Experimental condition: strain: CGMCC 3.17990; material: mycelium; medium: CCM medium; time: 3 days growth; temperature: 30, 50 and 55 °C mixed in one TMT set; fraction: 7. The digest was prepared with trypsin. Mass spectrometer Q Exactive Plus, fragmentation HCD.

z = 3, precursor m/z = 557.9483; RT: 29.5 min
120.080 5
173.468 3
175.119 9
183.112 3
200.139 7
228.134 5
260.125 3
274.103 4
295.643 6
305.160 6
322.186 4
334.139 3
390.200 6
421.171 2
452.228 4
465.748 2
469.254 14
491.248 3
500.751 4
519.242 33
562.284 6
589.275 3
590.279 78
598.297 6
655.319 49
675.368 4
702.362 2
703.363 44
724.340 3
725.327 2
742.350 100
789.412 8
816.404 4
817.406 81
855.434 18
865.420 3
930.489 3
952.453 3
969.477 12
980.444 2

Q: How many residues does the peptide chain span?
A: It has 12 residues.

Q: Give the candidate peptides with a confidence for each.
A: [TMT6plex]-C[Carbamidomethyl]EALNISGEFFR, 99%

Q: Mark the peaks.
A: 742.350 = y6, 817.406 = b5, 590.279 = b3, 655.319 = y5, 703.363 = b4, 519.242 = b2, 855.434 = y7, 469.254 = y3, 969.477 = y8, 175.119 = y1, 789.412 = a5, 200.139 = int. LN-28, 390.200 = b1, 598.297 = y4, 305.160 = y2-17, 562.284 = a3, 228.134 = int. LN, 120.080 = immonium F, 675.368 = a4, 452.228 = y3-17, 274.103 = int. SGE, 322.186 = y2, 952.453 = y8-17, 491.248 = a2, 724.340 = y6-18, 930.489 = b6, 334.139 = int. GEF, 725.327 = y6-17, 421.171 = int. SGEF

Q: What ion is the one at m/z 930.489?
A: The ion b6 gives the peak at m/z 930.489; it corresponds to the first 6 residues (CEALNI), charge 1+.

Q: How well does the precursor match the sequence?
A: The computed m/z is 557.9503; the error is therefore -3.5 ppm.

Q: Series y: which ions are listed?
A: y1, y2, y3, y4, y5, y6, y7 and y8.

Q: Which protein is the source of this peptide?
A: 60S ribosomal protein L16-like protein (CTHT_0068840, G0SH61, Chaetomium thermophilum), residues 39 to 50.